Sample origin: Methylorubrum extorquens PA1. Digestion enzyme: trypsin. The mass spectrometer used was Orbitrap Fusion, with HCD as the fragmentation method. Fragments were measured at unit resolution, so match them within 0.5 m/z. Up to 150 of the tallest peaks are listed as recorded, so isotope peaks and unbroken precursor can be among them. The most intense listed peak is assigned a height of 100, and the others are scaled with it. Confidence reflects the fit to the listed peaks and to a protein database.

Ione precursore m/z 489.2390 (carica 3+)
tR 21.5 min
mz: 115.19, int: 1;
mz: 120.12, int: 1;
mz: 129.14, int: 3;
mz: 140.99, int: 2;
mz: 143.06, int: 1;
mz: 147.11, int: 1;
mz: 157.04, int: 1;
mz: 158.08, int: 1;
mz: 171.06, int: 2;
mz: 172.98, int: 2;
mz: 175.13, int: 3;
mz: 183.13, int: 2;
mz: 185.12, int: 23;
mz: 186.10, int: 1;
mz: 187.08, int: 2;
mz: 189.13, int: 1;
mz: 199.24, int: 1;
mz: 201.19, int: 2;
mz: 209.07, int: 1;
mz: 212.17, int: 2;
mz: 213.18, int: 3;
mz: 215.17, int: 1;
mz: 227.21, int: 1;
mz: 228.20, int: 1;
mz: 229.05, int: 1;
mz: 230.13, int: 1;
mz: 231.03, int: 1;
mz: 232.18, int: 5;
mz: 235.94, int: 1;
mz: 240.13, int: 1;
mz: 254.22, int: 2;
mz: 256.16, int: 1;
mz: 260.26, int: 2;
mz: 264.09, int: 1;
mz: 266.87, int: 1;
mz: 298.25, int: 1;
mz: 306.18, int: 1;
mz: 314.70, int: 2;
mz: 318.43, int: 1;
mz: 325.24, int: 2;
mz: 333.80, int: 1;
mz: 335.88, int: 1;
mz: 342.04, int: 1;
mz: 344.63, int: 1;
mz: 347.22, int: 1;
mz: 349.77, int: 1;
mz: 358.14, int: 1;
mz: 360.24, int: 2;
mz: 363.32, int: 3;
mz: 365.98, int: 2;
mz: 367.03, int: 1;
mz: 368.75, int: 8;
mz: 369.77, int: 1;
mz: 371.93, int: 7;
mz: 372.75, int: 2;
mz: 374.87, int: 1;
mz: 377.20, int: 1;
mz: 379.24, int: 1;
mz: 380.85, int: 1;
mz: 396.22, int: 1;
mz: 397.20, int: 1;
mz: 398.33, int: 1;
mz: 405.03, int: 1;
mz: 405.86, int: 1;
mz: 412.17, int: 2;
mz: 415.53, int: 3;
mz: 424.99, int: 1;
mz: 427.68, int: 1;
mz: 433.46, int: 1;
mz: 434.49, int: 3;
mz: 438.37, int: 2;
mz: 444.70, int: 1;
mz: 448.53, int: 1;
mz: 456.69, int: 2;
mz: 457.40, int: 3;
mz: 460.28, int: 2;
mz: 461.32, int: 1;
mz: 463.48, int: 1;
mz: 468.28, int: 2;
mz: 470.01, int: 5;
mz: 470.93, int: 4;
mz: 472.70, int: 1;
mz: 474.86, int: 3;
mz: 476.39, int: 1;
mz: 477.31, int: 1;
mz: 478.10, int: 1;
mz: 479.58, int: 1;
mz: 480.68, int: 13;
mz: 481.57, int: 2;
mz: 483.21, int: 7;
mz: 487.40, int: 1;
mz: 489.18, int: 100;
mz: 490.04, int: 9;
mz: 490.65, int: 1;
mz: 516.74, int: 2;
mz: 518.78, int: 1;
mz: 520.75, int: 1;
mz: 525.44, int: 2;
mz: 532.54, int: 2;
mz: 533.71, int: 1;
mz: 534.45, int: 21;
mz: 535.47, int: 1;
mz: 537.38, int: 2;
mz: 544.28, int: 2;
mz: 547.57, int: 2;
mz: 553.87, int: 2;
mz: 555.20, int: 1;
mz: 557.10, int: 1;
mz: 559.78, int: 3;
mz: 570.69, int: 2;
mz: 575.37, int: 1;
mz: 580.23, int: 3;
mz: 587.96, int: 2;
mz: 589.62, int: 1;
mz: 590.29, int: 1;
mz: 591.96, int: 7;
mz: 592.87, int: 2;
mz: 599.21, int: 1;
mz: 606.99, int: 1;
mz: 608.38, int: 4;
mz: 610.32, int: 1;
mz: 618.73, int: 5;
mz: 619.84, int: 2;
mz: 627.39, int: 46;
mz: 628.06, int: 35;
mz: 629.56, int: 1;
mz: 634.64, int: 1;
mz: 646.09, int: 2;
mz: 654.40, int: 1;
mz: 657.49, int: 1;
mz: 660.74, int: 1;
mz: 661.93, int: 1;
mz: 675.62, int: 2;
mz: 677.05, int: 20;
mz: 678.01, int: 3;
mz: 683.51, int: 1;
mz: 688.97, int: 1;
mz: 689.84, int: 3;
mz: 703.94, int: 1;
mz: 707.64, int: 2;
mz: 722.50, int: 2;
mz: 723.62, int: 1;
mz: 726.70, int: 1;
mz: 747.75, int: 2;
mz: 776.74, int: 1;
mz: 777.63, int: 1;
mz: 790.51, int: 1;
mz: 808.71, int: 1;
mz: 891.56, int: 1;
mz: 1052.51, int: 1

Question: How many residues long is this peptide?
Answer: Residues: 13.

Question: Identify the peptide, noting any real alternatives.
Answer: IVADESDRANYGR (almost certain, 99%)

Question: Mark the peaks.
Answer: 175.13: y(1), 232.18: y(2), 368.75: y(6)++, 470.01: y(8)++, 534.45: y(9)++, 591.96: y(10)++, 627.39: y(11)++, 677.05: y(12)++, 213.18: b(2), 185.12: a(2), 483.21: precursor-H2O+++

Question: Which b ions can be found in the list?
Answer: b2.